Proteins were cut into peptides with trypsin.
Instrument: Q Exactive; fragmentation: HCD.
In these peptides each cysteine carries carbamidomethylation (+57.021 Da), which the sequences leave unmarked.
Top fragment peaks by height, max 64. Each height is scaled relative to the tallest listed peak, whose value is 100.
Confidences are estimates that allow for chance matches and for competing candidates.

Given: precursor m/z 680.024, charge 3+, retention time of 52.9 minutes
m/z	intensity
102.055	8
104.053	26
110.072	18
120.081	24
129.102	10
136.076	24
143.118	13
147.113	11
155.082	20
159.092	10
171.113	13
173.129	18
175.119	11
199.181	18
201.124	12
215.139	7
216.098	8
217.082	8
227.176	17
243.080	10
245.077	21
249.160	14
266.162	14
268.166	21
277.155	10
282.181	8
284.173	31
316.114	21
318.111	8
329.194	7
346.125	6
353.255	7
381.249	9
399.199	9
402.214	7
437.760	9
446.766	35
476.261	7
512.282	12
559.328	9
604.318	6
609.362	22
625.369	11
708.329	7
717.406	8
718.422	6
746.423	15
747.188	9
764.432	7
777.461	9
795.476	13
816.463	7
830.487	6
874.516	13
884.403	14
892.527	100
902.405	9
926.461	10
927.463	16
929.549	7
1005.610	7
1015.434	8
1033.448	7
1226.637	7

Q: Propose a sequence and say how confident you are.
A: LGGTVEDTEMIPGLLLDHK - 99%

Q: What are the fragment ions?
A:
892.53,y8
446.77,y8^2+
284.17,y2
104.05,imm(M)
609.36,int. PGLLLD
268.17,int. IPG
245.08,int. ED
155.08,int. PG
110.07,imm(H)
199.18,int. LL-CO
173.13,int. TV-CO
227.18,int. LL
884.40,b9-H2O
266.16,y2-H2O
795.48,y7
171.11,b2
143.12,a2
874.52,y8-H2O
512.28,y4
201.12,int. TV
625.37,y5
147.11,y1
129.10,y1-H2O
902.41,b9
381.25,int. IPGL
399.20,y3
437.76,y8-H2O^2+
777.46,y7-H2O
216.10,int. GGT
102.06,imm(E)
1015.43,b10-H2O
217.08,int. DT
1033.45,b10
1005.61,y9
604.32,y16^3+
346.13,int. EDT